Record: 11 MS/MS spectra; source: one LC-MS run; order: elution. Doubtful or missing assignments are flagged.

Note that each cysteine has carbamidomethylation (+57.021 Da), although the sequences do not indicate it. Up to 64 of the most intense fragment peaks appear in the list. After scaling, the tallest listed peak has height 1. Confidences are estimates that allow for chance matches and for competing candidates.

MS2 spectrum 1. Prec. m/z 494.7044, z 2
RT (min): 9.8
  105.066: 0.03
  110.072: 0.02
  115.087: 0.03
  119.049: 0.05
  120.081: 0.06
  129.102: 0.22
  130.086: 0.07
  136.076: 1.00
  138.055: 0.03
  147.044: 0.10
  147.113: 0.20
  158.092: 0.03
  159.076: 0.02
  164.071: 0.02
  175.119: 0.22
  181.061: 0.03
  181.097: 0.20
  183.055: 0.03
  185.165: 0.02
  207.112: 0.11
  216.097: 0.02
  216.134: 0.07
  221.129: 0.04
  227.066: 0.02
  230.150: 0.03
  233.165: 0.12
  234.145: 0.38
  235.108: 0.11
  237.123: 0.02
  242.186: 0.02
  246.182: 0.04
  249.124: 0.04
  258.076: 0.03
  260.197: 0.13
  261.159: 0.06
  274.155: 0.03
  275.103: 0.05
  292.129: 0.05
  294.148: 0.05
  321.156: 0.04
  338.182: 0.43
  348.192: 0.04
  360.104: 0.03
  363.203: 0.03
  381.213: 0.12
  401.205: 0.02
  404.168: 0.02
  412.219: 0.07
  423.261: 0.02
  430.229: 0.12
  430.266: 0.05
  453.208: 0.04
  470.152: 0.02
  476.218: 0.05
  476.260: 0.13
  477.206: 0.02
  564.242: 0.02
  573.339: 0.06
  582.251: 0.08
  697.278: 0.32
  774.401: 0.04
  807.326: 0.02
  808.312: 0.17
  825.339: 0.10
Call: YQDEDYR
ID confidence: very strong
Ions assigned: 136.08 = Y immonium; 158.09 = y1-NH3; 175.12 = y1; 275.10 = b2-NH3; 292.13 = b2; 321.16 = y2-NH3; 338.18 = y2; 360.10 = int DED; 404.17 = y6-H2O++; 453.21 = y3; 564.24 = y4-H2O; 582.25 = y4; 697.28 = y5; 807.33 = y6-H2O; 808.31 = y6-NH3; 825.34 = y6

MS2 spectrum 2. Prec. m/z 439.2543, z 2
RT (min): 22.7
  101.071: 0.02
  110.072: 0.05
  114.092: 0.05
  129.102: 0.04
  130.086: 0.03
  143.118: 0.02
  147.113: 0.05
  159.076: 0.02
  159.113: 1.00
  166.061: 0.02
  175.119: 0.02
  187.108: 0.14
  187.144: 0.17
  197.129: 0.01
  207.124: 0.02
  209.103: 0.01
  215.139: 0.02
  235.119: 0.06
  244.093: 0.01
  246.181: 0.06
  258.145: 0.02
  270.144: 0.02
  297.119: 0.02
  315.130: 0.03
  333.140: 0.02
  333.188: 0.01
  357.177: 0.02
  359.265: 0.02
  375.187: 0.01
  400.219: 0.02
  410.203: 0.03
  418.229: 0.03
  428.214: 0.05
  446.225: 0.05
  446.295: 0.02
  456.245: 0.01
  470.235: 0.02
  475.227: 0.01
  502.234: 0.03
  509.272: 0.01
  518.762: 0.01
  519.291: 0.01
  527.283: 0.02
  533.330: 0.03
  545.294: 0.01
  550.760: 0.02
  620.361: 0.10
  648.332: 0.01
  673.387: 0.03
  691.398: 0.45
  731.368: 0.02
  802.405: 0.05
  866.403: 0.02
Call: SVASSSLVK
ID confidence: very strong
Ions assigned: 129.10 = y1-H2O; 130.09 = y1-NH3; 147.11 = y1; 159.08 = int AS; 159.11 = a2; 187.11 = b2; 215.14 = y4-NH3++; 246.18 = y2; 258.15 = b3; 333.14 = int ASSS; 359.27 = y3; 375.19 = int SSSL; 446.30 = y4; 533.33 = y5; 620.36 = y6; 673.39 = y7-H2O; 691.40 = y7
Looks chimeric with: TLPHAM[Oxidation]ESVTGR, 3+, precursor 438.89. Ions: 175.12 = y1; 333.19 = y3; 519.29 = y5; 648.33 = y6; 866.40 = y8

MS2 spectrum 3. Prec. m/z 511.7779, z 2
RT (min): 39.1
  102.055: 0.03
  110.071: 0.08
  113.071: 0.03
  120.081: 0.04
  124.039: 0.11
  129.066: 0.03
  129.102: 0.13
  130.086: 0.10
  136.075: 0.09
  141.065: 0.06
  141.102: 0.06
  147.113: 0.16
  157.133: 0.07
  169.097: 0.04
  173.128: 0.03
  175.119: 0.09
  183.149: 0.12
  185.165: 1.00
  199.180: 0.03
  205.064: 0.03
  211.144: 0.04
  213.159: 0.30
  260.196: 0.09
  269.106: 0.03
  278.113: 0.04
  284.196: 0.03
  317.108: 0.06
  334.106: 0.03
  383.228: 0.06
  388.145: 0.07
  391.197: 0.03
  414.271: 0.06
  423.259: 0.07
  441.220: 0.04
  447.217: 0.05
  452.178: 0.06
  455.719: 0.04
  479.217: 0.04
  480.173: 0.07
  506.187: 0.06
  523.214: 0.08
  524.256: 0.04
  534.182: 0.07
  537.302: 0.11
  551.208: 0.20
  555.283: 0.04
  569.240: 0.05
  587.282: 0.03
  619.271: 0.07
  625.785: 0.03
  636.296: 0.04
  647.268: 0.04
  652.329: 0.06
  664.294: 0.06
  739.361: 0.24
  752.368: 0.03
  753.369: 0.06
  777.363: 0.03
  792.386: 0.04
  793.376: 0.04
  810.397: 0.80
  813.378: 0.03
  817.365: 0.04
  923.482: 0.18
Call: VLASDNYIK
ID confidence: very strong
Ions assigned: 129.10 = y1-H2O; 130.09 = y1-NH3; 136.08 = Y immonium; 147.11 = y1; 185.17 = a2; 213.16 = b2; 260.20 = y2; 278.11 = int NY; 284.20 = b3; 317.11 = int SDN; 388.15 = int ASDN; 391.20 = int NYI; 423.26 = y3; 480.17 = int SDNY; 537.30 = y4; 652.33 = y5; 739.36 = y6; 792.39 = y7-H2O; 793.38 = y7-NH3; 810.40 = y7; 923.48 = y8

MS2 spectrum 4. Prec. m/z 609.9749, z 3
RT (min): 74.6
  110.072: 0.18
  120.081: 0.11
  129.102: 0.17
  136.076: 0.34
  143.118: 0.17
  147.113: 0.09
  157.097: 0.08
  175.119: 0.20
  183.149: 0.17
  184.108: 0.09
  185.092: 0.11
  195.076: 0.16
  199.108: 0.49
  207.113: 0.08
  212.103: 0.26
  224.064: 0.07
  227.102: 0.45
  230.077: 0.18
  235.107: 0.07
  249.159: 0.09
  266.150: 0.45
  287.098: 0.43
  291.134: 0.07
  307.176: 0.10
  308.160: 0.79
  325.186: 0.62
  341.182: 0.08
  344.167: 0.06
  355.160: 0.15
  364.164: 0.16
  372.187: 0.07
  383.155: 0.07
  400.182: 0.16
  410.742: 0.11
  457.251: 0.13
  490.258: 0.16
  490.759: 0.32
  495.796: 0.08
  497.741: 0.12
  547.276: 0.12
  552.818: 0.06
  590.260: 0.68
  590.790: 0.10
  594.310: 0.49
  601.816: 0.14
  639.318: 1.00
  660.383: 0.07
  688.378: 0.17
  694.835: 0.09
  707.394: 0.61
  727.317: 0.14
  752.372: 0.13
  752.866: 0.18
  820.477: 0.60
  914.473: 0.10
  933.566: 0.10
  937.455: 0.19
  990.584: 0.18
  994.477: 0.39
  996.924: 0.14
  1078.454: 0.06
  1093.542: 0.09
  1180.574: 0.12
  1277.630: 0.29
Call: NPIPEPSVGPLHPECGK
ID confidence: very strong
Ions assigned: 110.07 = H immonium; 129.10 = y1-H2O; 147.11 = y1; 157.10 = int VG; 184.11 = a2; 185.09 = int PS; 195.08 = b2-NH3; 199.11 = int PE-CO; 212.10 = b2; 227.10 = int PE; 307.18 = b3-H2O; 308.16 = b3-NH3; 325.19 = b3; 341.18 = int PSVG; 355.16 = y6-H2O++; 364.16 = y3; 497.74 = y9++; 547.28 = y10++; 590.26 = y5; 590.79 = y11++; 639.32 = y12++; 694.84 = y13-H2O++; 727.32 = y6; 752.37 = y14++; 937.46 = y8; 994.48 = y9; 1093.54 = y10; 1180.57 = y11; 1277.63 = y12

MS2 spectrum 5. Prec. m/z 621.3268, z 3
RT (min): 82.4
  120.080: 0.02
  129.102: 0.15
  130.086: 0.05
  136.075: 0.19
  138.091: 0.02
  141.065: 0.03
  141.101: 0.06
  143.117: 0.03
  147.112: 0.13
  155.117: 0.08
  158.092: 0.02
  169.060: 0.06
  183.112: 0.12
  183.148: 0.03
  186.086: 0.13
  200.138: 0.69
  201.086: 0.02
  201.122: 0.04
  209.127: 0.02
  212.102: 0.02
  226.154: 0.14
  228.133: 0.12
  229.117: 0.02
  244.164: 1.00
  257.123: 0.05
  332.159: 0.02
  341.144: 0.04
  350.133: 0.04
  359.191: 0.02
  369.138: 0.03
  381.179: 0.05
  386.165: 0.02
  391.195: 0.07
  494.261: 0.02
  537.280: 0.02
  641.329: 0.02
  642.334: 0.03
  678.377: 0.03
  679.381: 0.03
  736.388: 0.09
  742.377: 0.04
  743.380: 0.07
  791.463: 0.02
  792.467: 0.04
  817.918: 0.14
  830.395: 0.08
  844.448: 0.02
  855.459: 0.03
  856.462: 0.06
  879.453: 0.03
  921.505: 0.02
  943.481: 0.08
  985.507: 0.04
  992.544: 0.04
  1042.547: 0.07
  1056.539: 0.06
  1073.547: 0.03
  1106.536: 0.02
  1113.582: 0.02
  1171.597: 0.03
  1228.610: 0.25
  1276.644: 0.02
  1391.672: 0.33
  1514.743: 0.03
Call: NLYGEVIGTRTEAVDPK
ID confidence: strong
Ions assigned: 129.10 = y1-H2O; 130.09 = y1-NH3; 136.08 = Y immonium; 147.11 = y1; 200.14 = a2; 201.09 = int EA; 201.12 = int EV-CO; 226.15 = y2-H2O; 228.13 = b2; 229.12 = int EV; 244.16 = y2; 350.13 = int YGE; 359.19 = y3; 391.20 = b3; 537.28 = y10++; 736.39 = y14++; 743.38 = b14-H2O++; 817.92 = y15++; 1073.55 = y10
Looks chimeric with: ANAELTFLSM[Oxidation]K, 2+, precursor 620.82. Ions: 186.09 = b2; 257.12 = b3; 381.18 = y3; 386.17 = b4; 494.26 = y4; 641.33 = y5; 742.38 = y6; 855.46 = y7

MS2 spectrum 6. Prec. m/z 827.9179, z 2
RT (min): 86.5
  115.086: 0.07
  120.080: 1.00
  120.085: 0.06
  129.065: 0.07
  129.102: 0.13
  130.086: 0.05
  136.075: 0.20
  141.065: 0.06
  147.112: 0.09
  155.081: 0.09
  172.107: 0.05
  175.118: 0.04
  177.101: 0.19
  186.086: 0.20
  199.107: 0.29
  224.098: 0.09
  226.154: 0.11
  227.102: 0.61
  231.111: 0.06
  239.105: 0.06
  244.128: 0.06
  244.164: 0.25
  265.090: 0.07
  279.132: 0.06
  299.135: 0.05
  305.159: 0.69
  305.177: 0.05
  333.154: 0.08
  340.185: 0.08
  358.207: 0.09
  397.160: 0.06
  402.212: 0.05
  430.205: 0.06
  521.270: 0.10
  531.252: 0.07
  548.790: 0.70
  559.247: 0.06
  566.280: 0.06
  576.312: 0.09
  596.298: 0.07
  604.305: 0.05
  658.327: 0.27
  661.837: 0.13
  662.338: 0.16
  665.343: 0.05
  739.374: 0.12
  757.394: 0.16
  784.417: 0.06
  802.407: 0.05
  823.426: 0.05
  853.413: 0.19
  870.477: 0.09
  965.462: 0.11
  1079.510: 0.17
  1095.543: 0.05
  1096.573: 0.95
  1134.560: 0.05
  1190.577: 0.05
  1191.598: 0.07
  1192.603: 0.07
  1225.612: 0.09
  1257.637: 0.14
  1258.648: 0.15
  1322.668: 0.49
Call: AGGFPEPEIVHYNPK
ID confidence: very strong
Ions assigned: 120.08 = F immonium; 129.07 = b2; 129.10 = y1-H2O; 130.09 = y1-NH3; 136.08 = Y immonium; 147.11 = y1; 186.09 = b3; 199.11 = int PE-CO; 226.15 = y2-H2O; 227.10 = int PE; 244.16 = y2; 305.16 = a4; 333.15 = b4; 340.19 = int PEI; 358.21 = y3; 402.21 = a5; 430.21 = b5; 521.27 = y4; 531.25 = a6; 548.79 = y9++; 559.25 = b6; 566.28 = int PEPEI; 576.31 = int PEIVH; 604.31 = y10-H2O++; 658.33 = y5; 661.84 = y11++; 662.34 = y11++ 13C; 665.34 = int PEPEIV; 739.37 = int PEIVHY; 757.39 = y6; 870.48 = y7; 1096.57 = y9; 1134.56 = b11; 1225.61 = y10; 1322.67 = y11

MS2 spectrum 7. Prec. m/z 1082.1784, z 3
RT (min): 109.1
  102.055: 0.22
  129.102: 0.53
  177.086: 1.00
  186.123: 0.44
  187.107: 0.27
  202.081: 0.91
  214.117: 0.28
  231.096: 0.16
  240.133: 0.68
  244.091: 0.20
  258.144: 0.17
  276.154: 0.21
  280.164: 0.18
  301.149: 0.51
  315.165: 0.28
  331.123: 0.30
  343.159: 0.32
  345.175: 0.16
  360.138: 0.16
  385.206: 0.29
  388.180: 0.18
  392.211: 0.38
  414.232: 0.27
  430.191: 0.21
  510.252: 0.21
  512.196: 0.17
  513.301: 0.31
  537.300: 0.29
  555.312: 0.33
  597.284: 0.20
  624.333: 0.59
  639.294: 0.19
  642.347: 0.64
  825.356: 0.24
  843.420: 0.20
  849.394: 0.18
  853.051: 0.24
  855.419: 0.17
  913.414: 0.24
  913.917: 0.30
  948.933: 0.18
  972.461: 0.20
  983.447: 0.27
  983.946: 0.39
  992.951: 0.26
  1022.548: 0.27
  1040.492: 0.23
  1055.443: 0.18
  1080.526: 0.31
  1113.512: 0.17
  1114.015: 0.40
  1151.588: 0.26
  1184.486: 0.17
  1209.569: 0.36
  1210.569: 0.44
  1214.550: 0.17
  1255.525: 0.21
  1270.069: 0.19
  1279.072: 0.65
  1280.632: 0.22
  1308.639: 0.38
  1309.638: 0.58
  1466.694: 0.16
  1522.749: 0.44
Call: EKPTVSPPSVEEGETEEASLESNEVLSNVSA
ID confidence: strong
Ions assigned: 102.06 = a1; 177.09 = y2; 240.13 = b2-H2O; 258.14 = b2; 276.15 = y3; 301.15 = int SNV; 315.17 = int LSN; 331.12 = int ESN; 343.16 = int NEV; 360.14 = int ETE; 385.21 = int PTVS; 388.18 = int SNVS; 414.23 = int VLSN; 430.19 = int SNEV; 510.25 = int PPSVE; 537.30 = b5-H2O; 555.31 = b5; 624.33 = b6-H2O; 639.29 = int PPSVEE; 642.35 = b6; 913.41 = b17++; 913.92 = b17++ 13C; 948.93 = b18++; 983.45 = b19-H2O++; 983.95 = b19-NH3++; 1022.55 = b10; 1113.51 = b21++; 1114.02 = b21++ 13C; 1151.59 = b11; 1270.07 = b24-NH3++; 1280.63 = b12; 1466.69 = b14

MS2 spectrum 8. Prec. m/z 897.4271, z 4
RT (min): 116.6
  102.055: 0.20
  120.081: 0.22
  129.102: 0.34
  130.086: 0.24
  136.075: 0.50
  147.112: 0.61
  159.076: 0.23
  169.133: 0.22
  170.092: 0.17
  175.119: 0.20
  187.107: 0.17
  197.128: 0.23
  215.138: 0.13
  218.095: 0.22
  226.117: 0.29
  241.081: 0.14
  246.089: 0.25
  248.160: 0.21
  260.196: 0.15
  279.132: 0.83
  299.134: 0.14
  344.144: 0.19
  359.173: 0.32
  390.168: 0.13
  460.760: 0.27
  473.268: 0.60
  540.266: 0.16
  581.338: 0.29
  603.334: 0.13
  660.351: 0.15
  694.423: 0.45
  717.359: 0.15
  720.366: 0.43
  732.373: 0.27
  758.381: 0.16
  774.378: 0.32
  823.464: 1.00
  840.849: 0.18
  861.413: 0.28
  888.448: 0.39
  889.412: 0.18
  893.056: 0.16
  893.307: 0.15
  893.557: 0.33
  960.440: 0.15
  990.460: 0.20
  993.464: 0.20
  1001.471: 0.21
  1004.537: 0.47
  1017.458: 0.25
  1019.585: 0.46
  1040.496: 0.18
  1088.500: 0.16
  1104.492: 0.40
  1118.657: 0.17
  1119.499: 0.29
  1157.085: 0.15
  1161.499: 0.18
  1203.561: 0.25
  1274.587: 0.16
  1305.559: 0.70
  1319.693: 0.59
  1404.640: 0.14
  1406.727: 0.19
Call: VREPVIEPVVEDVEDSTDSSVGEEEEEDDLIK
ID confidence: strong
Ions assigned: 102.06 = E immonium; 120.08 = b2-NH3++; 129.10 = y1-H2O; 130.09 = y1-NH3; 147.11 = y1; 260.20 = y2; 344.14 = int VED; 460.76 = b8++; 540.27 = int PVVED; 581.34 = b5; 603.33 = y5; 694.42 = b6; 732.37 = y6; 823.46 = b7; 861.41 = y7; 990.46 = y8; 1019.59 = b9; 1118.66 = b10; 1119.50 = y9; 1305.56 = y11; 1404.64 = y12

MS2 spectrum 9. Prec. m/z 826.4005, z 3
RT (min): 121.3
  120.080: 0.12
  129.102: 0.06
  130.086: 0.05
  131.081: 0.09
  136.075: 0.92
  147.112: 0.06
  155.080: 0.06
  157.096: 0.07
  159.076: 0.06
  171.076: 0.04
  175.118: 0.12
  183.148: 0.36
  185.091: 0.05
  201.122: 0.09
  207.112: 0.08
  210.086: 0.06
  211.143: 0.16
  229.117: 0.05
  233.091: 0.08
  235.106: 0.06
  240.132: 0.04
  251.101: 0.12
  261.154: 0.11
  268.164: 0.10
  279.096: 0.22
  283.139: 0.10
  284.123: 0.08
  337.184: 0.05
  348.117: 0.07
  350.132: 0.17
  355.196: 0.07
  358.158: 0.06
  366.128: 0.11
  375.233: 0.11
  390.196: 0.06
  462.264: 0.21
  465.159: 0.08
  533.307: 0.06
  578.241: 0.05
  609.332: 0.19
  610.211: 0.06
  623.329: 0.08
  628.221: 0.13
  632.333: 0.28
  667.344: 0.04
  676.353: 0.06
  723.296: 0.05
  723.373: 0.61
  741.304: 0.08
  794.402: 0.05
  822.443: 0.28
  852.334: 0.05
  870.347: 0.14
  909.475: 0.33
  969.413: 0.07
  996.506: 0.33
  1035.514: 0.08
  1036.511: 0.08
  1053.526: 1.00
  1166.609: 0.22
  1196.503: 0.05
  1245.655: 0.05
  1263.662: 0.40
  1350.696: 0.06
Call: YDSFDIEVGTSPLGSSVNFSSLR
ID confidence: very strong
Ions assigned: 120.08 = F immonium; 129.10 = int VG-CO; 131.08 = int GT-CO; 136.08 = Y immonium; 157.10 = int VG; 159.08 = int GT; 175.12 = y1; 183.15 = int PL-CO; 185.09 = int SP; 201.12 = int SL; 207.11 = int SF-CO; 211.14 = int PL; 229.12 = int DI; 235.11 = int SF; 251.10 = a2; 268.16 = int PLG; 279.10 = b2; 348.12 = b3-H2O; 350.13 = int DSF; 355.20 = int SPLG; 358.16 = int DIE; 366.13 = b3; 375.23 = y3; 462.26 = y4; 465.16 = int DSFD; 609.33 = y5; 610.21 = b5-H2O; 623.33 = y12-H2O++; 628.22 = b5; 632.33 = y12++; 723.30 = b6-H2O; 723.37 = y6; 741.30 = b6; 822.44 = y7; 852.33 = b7-H2O; 870.35 = b7; 909.48 = y8; 969.41 = b8; 996.51 = y9; 1035.51 = y10-H2O; 1036.51 = y10-H2O 13C; 1053.53 = y10; 1166.61 = y11; 1196.50 = b11-H2O; 1245.66 = y12-H2O; 1263.66 = y12; 1350.70 = y13

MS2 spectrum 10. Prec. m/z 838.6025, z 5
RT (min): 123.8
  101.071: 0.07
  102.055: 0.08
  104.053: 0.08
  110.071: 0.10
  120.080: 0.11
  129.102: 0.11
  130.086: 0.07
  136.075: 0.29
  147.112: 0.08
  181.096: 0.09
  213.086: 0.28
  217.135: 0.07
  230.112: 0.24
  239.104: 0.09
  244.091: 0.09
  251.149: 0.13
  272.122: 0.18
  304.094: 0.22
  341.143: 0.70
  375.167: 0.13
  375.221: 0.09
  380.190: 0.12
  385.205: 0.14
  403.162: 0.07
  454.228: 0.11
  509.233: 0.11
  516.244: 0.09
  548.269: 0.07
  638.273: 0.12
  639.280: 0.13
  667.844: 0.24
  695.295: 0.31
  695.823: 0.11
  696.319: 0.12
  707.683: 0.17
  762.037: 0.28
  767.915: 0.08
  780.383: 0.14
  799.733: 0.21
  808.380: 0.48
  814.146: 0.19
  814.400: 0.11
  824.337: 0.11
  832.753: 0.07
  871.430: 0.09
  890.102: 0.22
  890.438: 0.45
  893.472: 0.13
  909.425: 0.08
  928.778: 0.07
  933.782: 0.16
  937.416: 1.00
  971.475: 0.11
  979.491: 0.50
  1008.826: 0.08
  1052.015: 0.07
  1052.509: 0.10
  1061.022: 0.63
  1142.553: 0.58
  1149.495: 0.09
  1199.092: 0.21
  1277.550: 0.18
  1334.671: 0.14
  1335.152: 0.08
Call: IHEEEGIEPDQLMGDVLYYGDNHSAVVQLHGRPDVEK
ID confidence: very strong
Ions assigned: 101.07 = Q immonium; 102.06 = E immonium; 104.05 = M immonium; 110.07 = H immonium; 129.10 = y1-H2O; 130.09 = y1-NH3; 136.08 = Y immonium; 147.11 = y1; 213.09 = int PD; 244.09 = int DQ; 251.15 = b2; 272.12 = int GDV; 304.09 = int MGD; 341.14 = int PDQ; 375.22 = y3; 380.19 = b3; 385.21 = int GDVL; 403.16 = int MGDV; 454.23 = int PDQL; 509.23 = b4; 638.27 = b5; 639.28 = b11++; 695.30 = b6; 695.82 = b12++; 696.32 = b12++ 13C; 707.68 = y19+++; 762.04 = y20+++; 767.92 = y14++; 780.38 = a7; 799.73 = y21+++; 808.38 = b7; 832.75 = y22+++; 890.10 = y24+++; 890.44 = y24+++ 13C; 893.47 = y16++; 909.43 = a8; 933.78 = y25+++; 937.42 = b8; 971.48 = y26+++; 979.49 = y18++; 1052.02 = y19-H2O++; 1052.51 = y28+++; 1061.02 = y19++; 1142.55 = y20++; 1149.50 = b10; 1199.09 = y21++; 1277.55 = b11

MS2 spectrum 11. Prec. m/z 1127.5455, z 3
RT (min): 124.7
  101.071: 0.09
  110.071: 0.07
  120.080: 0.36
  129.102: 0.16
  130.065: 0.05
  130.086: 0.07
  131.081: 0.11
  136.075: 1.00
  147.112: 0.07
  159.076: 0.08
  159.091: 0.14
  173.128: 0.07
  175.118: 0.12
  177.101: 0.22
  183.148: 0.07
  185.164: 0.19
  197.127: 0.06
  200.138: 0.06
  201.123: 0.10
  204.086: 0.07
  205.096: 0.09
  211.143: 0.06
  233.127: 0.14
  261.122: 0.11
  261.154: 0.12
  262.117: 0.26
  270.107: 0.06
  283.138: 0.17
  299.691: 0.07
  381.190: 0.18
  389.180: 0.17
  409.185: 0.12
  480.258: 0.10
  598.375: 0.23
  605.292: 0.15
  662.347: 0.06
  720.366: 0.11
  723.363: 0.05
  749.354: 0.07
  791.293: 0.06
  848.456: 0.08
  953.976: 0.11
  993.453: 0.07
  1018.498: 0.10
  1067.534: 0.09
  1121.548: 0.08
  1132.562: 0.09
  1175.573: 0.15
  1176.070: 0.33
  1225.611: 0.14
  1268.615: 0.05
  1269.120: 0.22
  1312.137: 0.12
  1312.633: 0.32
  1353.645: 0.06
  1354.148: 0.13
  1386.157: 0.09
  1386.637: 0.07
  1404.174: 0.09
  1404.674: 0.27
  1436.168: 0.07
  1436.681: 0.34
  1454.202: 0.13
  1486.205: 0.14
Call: GFGFVTMSTAAEVEAAAQQFNGYEFEGRPLR
ID confidence: weak
Ions assigned: 101.07 = Q immonium; 120.08 = F immonium; 136.08 = Y immonium; 175.12 = y1; 177.10 = a2; 205.10 = b2; 262.12 = b3; 299.69 = y5++; 381.19 = a4; 409.19 = b4; 598.38 = y5; 1268.62 = y23-H2O++; 1386.64 = y25++

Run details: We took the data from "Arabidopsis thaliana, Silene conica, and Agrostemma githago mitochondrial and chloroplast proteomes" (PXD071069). Recorded for this sample: organism: Arabidopsis thaliana; strain: Col-0; material: purified chloroplasts from rosette leaves; time: about 9 weeks after sowing; medium: potting mix, short day (10 h light); extract: PreOmics iST lysis, S-trap tryptic digest. Protease used: trypsin. Instrument: Q Exactive HF; fragmentation: HCD.